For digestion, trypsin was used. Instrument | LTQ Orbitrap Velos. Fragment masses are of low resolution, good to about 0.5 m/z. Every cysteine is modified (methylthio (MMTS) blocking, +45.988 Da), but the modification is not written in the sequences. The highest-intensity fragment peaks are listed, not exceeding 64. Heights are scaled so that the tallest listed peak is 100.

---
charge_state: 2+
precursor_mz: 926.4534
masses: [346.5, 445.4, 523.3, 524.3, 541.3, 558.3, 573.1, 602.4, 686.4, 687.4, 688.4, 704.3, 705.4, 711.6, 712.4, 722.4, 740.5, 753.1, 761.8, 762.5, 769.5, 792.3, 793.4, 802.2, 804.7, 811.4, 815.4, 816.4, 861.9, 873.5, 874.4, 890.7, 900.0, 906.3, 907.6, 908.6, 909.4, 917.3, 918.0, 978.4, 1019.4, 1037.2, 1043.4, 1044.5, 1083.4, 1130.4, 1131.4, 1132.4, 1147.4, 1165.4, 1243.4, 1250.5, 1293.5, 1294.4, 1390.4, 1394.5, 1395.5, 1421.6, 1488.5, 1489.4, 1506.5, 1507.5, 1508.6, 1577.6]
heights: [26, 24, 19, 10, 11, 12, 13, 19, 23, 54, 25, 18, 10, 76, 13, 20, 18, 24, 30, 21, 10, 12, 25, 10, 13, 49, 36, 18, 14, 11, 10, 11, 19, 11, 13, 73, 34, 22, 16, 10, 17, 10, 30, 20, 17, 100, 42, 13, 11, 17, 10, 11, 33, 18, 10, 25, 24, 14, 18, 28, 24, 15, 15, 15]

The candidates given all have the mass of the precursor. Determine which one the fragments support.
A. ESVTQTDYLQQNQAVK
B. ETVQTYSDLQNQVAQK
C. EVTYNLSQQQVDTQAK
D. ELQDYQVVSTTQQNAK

(B)
Matches (b and y ions) = 8 for A, 17 for B, 7 for C and 2 for D.

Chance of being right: 99%
Labelled peaks: 445.4 y4, 541.3 b5-H2O, 573.1 y5, 687.4 y6, 688.4 y6 M+1, 704.3 b6-H2O, 722.4 b6, 761.8 y13(2+), 792.3 b7-NH3, 811.4 y14(2+), 815.4 y7, 816.4 y7 M+1, 861.9 y15(2+), 906.3 b8-H2O, 917.3 p-H2O(2+), 1019.4 b9-H2O, 1037.2 b9, 1043.4 y9, 1044.5 y9 M+1, 1130.4 y10, 1131.4 y10 M+1, 1147.4 b10-H2O, 1165.4 b10, 1293.5 y11, 1294.4 y11 M+1, 1394.5 y12, 1395.5 y12 M+1, 1506.5 b13, 1507.5 b13 M+1, 1577.6 b14